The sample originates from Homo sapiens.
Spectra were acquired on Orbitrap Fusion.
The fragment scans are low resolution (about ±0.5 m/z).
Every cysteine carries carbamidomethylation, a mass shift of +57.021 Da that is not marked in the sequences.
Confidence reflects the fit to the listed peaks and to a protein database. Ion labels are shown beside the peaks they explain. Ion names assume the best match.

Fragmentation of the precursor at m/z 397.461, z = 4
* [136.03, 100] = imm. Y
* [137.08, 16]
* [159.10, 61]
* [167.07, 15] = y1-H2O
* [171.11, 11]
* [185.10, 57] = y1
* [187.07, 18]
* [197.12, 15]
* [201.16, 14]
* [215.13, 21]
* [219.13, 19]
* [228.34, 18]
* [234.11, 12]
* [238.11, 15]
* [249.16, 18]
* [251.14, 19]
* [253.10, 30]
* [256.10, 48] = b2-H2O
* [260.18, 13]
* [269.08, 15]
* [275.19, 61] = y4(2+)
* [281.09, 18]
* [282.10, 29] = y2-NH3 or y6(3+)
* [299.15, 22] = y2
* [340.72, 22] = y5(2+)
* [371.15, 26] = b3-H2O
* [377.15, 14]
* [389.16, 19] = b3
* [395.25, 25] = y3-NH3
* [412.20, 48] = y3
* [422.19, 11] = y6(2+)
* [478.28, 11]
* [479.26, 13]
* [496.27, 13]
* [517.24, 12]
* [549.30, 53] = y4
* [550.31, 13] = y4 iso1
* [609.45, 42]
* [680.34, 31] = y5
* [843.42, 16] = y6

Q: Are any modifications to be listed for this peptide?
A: Yes, list a heavy SILAC label on K1 and a heavy SILAC label on R12.

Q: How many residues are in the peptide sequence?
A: Length: 12 residues.

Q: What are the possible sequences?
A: K[Label:13C(6)15N(2)]HDIELYMHLNR[Label:13C(6)15N(4)] (confidence 0.99)

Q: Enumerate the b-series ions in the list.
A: b3.

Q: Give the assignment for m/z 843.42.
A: The annotation at m/z 843.42 is y6, which stands for the last 6 residues (YMHLNR), charge 1+.

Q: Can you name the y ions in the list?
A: y1, y2, y3, y4, y5 and y6.